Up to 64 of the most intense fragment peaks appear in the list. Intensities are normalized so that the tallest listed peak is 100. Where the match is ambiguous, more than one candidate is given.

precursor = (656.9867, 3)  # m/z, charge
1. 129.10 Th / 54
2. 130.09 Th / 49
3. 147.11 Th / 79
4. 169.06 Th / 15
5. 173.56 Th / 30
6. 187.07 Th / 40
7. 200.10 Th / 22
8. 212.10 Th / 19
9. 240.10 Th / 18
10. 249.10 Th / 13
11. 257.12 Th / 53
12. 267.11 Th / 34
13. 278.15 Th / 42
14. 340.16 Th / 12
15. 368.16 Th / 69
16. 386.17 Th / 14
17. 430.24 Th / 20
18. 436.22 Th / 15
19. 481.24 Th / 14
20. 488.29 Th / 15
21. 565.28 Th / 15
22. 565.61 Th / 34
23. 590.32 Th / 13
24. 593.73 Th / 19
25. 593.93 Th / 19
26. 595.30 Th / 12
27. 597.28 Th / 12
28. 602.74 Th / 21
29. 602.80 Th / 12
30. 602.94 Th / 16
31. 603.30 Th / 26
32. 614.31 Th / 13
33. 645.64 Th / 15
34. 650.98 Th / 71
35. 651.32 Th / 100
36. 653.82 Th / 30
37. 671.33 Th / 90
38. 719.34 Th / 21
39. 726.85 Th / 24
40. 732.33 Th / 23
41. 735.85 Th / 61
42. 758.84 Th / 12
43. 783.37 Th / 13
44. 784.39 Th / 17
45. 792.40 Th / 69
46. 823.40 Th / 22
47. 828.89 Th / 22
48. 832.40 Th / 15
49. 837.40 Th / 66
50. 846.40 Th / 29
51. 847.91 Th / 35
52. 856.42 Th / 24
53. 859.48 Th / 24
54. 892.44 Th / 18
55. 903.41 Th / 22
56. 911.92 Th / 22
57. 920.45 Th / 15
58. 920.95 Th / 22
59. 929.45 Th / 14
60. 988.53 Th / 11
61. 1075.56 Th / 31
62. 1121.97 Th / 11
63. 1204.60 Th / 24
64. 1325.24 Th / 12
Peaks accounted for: 129.10 y1-H2O, 130.09 y1-NH3, 147.11 y1, 169.06 b2-H2O, 187.07 b2, 200.10 internal AQ, 240.10 b3-H2O, 249.10 internal EH-H2O, 257.12 internal GAQ, 267.11 internal EH, 278.15 y2, 368.16 b4-H2O, 386.17 b4, 430.24 y8²⁺, 481.24 b5-H2O, 488.29 y4, 602.80 y11²⁺, 650.98 precursor-H2O³⁺, 651.32 precursor-NH3³⁺, 671.33 y12²⁺, 726.85 y13-H2O²⁺, 732.33 b14-H2O²⁺, 735.85 y13²⁺, 792.40 y14²⁺, 837.40 b16-H2O²⁺, 846.40 b16²⁺, 847.91 y15-NH3²⁺, 856.42 y15²⁺, 859.48 y8, 903.41 b17-NH3²⁺, 911.92 b17²⁺, 920.45 y17²⁺, 920.95 y17²⁺ iso1, 988.53 y9, 1075.56 y10, 1204.60 y11
Peptide candidates: {"EGAQLEHESEGGRTPLMK": "99%"}
Chemical formula: C81H133N25O30S
Theoretical neutral mass: 1967.9371 Da
Bonds covered: 13 of 17
Observed mass: 1967.938 Da
Order not fixed by the main ion series: G11-T14, P15-L16

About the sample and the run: Digestion of the proteins employed trypsin. Measured on Orbitrap Fusion.